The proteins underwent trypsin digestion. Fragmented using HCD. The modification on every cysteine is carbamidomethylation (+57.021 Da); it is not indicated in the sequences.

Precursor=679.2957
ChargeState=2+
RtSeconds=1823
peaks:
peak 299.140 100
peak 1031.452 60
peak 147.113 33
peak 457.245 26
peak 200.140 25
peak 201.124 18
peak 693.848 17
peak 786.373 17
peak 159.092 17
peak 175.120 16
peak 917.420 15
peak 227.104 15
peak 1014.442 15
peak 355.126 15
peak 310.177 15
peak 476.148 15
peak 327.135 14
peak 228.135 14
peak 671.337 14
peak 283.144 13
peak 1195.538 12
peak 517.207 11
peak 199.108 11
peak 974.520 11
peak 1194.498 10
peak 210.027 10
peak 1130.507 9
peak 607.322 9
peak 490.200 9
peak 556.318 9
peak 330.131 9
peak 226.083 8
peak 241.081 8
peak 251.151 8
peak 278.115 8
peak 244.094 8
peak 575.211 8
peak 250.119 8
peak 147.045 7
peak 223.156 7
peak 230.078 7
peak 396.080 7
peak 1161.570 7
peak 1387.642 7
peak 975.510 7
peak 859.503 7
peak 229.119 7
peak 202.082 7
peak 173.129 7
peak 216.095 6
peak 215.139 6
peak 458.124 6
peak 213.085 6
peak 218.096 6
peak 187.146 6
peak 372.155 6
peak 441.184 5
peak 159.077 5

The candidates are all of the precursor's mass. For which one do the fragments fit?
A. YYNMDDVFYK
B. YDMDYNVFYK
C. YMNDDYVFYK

Candidate A.

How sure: secure
Ion assignments: 147.113: y(1) | 250.119: YN-CO internal | 278.115: YN internal | 299.140: a(2) | 310.177: y(2) | 327.135: b(2) | 330.131: DDV internal | 441.184: b(3) | 457.245: y(3) | 476.148: NMDD internal | 556.318: y(4) | 671.337: y(5) | 786.373: y(6) | 917.420: y(7) | 1014.442: y(8)-NH3 | 1031.452: y(8) | 1194.498: y(9)